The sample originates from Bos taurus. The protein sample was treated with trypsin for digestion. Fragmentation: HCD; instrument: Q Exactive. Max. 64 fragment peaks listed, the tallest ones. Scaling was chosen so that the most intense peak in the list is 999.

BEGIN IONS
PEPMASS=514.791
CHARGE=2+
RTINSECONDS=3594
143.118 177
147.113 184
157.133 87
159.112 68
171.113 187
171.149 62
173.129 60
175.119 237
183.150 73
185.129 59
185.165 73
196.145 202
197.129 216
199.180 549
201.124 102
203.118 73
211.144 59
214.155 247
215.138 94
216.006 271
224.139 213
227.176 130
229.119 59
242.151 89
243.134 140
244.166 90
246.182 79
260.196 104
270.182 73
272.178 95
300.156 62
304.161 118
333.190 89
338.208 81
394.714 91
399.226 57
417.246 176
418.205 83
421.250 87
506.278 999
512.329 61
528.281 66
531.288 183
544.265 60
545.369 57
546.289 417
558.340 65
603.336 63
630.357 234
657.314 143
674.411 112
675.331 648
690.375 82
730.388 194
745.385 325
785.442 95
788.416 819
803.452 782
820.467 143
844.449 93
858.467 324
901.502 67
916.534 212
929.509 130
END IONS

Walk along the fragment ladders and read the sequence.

For the precursor at m/z 514.791 in charge state 2+, the neutral mass is 1027.567 Da.

Series: y; read from: C-terminus; start: water plus a proton (19.018):
y1 175.119: +156.101 = R
y2 304.161: +129.042 = E
y3 418.205: +114.044 = N
y4 531.288: +113.083 = L/I
y5 630.357: +99.069 = V
y6 745.385: +115.028 = D
y7 858.467: +113.082 = L/I
y8 929.509: +71.042 = A
From the last y ion to the whole peptide (MH+): 99.07 = V

b ladder (N-terminus first), start = proton (1.007):
b2 171.113: +170.106 = perhaps A + V, or G + L/I (order unknown)
b4 399.226: +228.113 = perhaps D + L/I, or E + V, or M + P (order unknown)

The peptide assignment is VALDVLNER, for which the calculated mass is 1027.566 Da. The mass differences alone cannot distinguish L from I.

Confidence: 99%
Fragment assignments: 143.118 a2, 171.113 b2, 175.119 y1, 300.156 int ALD, 304.161 y2, 399.226 b4, 418.205 y3, 506.278 precursor-NH3²⁺, 531.288 y4, 630.357 y5, 745.385 y6, 858.467 y7, 929.509 y8
Likely interfering peptide: IIEETLALK, charge 2, m/z 515.31; its peaks: 147.113 y1, 227.176 b2, 260.196 y2, 545.369 y5, 674.411 y6, 803.452 y7, 916.534 y8